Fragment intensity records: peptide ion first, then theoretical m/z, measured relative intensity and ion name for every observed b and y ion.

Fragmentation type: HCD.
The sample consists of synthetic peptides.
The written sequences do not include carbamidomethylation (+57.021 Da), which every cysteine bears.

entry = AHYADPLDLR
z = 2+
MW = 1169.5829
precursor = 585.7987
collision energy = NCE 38
[175.119,15] <y(1)>
[209.103,100] <b(2)>
[288.203,97] <y(2)>
[372.167,22] <b(3)>
[403.230,2] <y(3)>
[443.204,2] <b(4)>
[550.280,2] <y(9)++>
[558.231,3] <b(5)>
[613.367,64] <y(5)>
[728.394,2] <y(6)>
[799.431,6] <y(7)>
[962.494,12] <y(8)>

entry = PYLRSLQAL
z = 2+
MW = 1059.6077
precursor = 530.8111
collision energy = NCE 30
[132.102,100] <y(1)>
[203.139,32] <y(2)>
[261.123,29] <b(2)>
[429.745,95] <b(7)++>
[465.264,37] <b(8)++>
[730.425,38] <b(6)>
[800.499,100] <y(7)>
[858.483,90] <b(7)>
[929.520,66] <b(8)>
[963.562,57] <y(8)>

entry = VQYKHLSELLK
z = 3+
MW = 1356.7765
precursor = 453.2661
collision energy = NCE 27
[147.113,24] <y(1)>
[228.134,27] <b(2)>
[260.197,10] <y(2)>
[328.679,5] <b(5)++>
[351.723,4] <y(6)++>
[373.281,5] <y(3)>
[385.221,5] <b(6)++>
[391.198,2] <b(3)>
[420.253,26] <y(7)++>
[428.737,2] <b(7)++>
[484.300,11] <y(8)++>
[493.259,9] <b(8)++>
[502.324,5] <y(4)>
[519.293,2] <b(4)>
[549.801,19] <b(9)++>
[565.832,100] <y(9)++>
[589.356,32] <y(5)>
[606.343,6] <b(10)++>
[629.861,48] <y(10)++>
[656.352,4] <b(5)>
[702.440,22] <y(6)>
[769.436,2] <b(6)>
[839.499,32] <y(7)>
[967.594,3] <y(8)>
[1098.594,3] <b(9)>

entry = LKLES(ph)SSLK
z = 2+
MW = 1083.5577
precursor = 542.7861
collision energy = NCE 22
[147.113,31] <y(1)>
[242.186,61] <b(2)>
[260.197,5] <y(2)>
[347.229,3] <y(3)>
[355.270,10] <b(3)>
[434.261,12] <y(4)>
[484.313,7] <b(4)>
[486.244,32] <y(8)++>
[601.259,15] <y(5)>
[730.302,9] <y(6)>
[843.386,100] <y(7)>
[938.459,13] <b(8)>
[971.481,4] <y(8)>